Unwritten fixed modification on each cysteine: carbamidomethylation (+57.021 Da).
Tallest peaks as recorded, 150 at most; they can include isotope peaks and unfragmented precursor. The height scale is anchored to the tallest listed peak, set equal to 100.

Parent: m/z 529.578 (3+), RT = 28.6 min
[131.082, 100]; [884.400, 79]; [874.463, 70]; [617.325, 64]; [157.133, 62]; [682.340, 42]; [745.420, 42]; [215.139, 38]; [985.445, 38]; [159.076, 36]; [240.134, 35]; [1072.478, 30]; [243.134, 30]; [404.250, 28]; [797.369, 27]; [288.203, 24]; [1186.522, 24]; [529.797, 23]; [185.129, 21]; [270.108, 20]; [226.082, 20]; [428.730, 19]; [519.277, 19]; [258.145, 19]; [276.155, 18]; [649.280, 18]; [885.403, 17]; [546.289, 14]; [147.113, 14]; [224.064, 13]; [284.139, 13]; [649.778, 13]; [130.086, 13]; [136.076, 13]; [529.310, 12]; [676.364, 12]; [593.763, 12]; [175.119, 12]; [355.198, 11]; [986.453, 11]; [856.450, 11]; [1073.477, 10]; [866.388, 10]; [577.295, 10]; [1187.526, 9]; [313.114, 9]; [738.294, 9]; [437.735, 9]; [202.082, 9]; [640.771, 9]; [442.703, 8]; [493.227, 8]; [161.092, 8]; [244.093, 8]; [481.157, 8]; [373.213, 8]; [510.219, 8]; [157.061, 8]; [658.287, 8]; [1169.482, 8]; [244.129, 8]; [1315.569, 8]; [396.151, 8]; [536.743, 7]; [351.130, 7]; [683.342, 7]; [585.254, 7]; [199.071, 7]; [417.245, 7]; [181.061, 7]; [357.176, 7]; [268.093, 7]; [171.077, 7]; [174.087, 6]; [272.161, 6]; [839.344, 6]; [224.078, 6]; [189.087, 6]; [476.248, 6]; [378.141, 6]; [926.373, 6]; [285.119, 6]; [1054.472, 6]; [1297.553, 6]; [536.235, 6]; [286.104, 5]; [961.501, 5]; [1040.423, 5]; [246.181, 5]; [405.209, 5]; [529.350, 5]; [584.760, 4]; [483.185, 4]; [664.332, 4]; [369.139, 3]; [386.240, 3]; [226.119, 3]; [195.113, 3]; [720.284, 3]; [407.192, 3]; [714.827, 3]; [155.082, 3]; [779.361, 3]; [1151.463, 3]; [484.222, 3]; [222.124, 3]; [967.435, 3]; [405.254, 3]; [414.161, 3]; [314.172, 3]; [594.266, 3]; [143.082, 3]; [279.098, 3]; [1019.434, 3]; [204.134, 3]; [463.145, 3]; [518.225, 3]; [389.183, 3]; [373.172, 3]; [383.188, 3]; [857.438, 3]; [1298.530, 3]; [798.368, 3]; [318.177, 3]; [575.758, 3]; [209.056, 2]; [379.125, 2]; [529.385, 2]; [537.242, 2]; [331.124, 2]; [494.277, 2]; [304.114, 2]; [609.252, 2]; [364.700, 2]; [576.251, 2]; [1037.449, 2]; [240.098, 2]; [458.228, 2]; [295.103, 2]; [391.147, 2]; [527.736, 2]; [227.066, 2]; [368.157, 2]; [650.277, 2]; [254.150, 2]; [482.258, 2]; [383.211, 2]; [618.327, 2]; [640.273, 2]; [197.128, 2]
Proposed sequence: SAIENSTSDYDKEK
Estimated probability: 0.99
Mods: none | Calculated mass: 1585.7108 Da | Matched intensity: 60% | Neutral mass: 1585.712 Da | Residues the ladder does not order: S1-A2
Peak assignments: [(147.113, "y1 +K"), (276.155, "y2 +E"), (404.250, "y3 +K"), (519.277, "y4 +D"), (682.340, "y5 +Y"), (797.369, "y6 +D"), (884.400, "y7 +S"), (442.703, "y7^2"), (985.445, "y8 +T"), (493.227, "y8^2"), (1072.478, "y9 +S"), (536.743, "y9^2"), (1186.522, "y10 +N"), (593.763, "y10^2"), (1315.569, "y11 +E"), (658.287, "y11^2"), (714.827, "y12^2 +I"), (159.076, "b2 +SA"), (272.161, "b3 +I"), (130.086, "y1-NH3"), (258.145, "y2-H2O"), (386.240, "y3-H2O"), (664.332, "y5-H2O"), (779.361, "y6-H2O"), (866.388, "y7-H2O"), (967.435, "y8-H2O"), (484.222, "y8-H2O^2"), (1054.472, "y9-H2O"), (527.736, "y9-H2O^2"), (584.760, "y10-H2O^2"), (1297.553, "y11-H2O"), (1298.530, "y11-NH3"), (649.280, "y11-H2O^2"), (254.150, "b3-H2O"), (383.188, "b4-H2O"), (585.254, "b6-NH3"), (131.082, "a2"), (157.133, "int AI-CO"), (161.092, "int ST-CO"), (171.077, "int ST-H2O"), (174.087, "int NS-CO"), (185.129, "int AI"), (189.087, "int ST"), (202.082, "int NS"), (215.139, "int IE-CO"), (226.082, "int EN-H2O"), (243.134, "int IE"), (244.093, "int EN"), (244.129, "int DK"), (279.098, "int DY"), (286.104, "int TSD-H2O"), (304.114, "int TSD"), (313.114, "int ENS-H2O"), (314.172, "int AIE"), (331.124, "int ENS"), (357.176, "int IEN"), (373.172, "int DKE"), (391.147, "int STSD"), (407.192, "int YDK"), (481.157, "int SDYD"), (536.235, "int YDKE"), (136.076, "imm Y"), (405.254, "y3 isotope"), (537.242, "y9^2 isotope"), (594.266, "y10^2 isotope"), (649.778, "y11-H2O^2 isotope"), (650.277, "y11-H2O^2 2nd isotope"), (683.342, "y5 isotope"), (798.368, "y6 isotope"), (885.403, "y7 isotope"), (986.453, "y8 isotope"), (1073.477, "y9 isotope"), (1187.526, "y10 isotope")]

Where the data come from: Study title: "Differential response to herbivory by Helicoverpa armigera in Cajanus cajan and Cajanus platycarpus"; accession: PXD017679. The sample is from Cajanus cajan. Sample conditions: material: leaf. Protein digestion was performed with trypsin. Tandem mass spectra were obtained on Q Exactive HF.